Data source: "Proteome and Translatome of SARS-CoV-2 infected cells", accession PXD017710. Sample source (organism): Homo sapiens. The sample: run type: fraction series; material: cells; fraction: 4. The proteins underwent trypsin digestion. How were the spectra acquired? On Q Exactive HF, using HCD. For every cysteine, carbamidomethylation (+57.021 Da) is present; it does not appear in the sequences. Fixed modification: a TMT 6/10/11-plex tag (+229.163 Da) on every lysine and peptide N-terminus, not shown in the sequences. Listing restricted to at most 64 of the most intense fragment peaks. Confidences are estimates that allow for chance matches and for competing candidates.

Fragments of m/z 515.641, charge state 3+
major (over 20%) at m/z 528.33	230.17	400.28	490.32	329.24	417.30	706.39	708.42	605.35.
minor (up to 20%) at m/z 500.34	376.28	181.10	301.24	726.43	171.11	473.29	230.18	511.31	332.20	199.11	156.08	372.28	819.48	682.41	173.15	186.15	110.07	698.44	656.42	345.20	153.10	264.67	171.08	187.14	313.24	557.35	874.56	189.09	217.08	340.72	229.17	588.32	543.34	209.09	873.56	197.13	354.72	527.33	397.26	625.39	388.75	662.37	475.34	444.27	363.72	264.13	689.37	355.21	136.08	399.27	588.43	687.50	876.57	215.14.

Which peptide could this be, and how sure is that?
#1 VAQPTITDNK 99%

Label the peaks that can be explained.
376.28	y1 +K
490.32	y2 +N
605.35	y3 +D
706.39	y4 +T
819.48	y5 +I
329.24	b1 +V
400.28	b2 +A
528.33	b3 +Q
625.39	b4 +P
726.43	b5 +T
473.29	y2-NH3
588.32	y3-NH3
689.37	y4-NH3
511.31	b3-NH3
708.42	b5-H2O
301.24	a1
372.28	a2
500.34	a3
698.44	a5
171.11	int. PT-CO
181.10	int. PT-H2O
187.14	int. TI-CO
189.09	int. TD-CO
197.13	int. TI-H2O
199.11	int. PT
215.14	int. TI
217.08	int. TD
230.17	whole tag

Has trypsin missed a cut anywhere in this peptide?
Missed sites: 0.